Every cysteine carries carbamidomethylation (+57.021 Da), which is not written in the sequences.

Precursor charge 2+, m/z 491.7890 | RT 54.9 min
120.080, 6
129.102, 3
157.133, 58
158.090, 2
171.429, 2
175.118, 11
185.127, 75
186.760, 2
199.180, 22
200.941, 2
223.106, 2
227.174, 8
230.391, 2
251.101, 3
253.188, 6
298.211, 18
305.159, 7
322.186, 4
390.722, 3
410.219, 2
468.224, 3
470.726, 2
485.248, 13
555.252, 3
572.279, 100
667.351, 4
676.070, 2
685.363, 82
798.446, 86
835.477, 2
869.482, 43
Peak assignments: 175.118 = y1 +R, 322.186 = y2 +F, 485.248 = y3 +Y, 572.279 = y4 +S, 685.363 = y5 +L, 798.446 = y6 +L, 869.482 = y7 +A, 185.127 = b2 +LA, 298.211 = b3 +L, 158.090 = y1-NH3, 305.159 = y2-NH3, 468.224 = y3-NH3, 555.252 = y4-NH3, 667.351 = y5-H2O, 390.722 = y6-H2O(2+), 157.133 = a2, 199.180 = LL-CO internal, 223.106 = SY-CO internal, 227.174 = LL internal, 251.101 = SY internal, 120.080 = imm(F)
Sequence: LALLSYFR [almost certain]
PTMs: none
Molecular formula: C48H75N11O11
Error: -1.3 ppm
Share of listed intensity explained: 95%
Bonds covered: 7 of 7
From protein: CAP-G condensin subunit (capg-2, Q20818)

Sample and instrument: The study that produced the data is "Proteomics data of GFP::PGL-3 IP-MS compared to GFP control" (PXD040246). Sample from Caenorhabditis elegans. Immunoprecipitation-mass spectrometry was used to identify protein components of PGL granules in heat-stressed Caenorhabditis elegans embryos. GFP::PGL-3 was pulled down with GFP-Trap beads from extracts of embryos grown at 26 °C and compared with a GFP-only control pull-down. Proteolytic enzyme: trypsin. Fragmentation was carried out by HCD, with Orbitrap Exploris 480 as the instrument.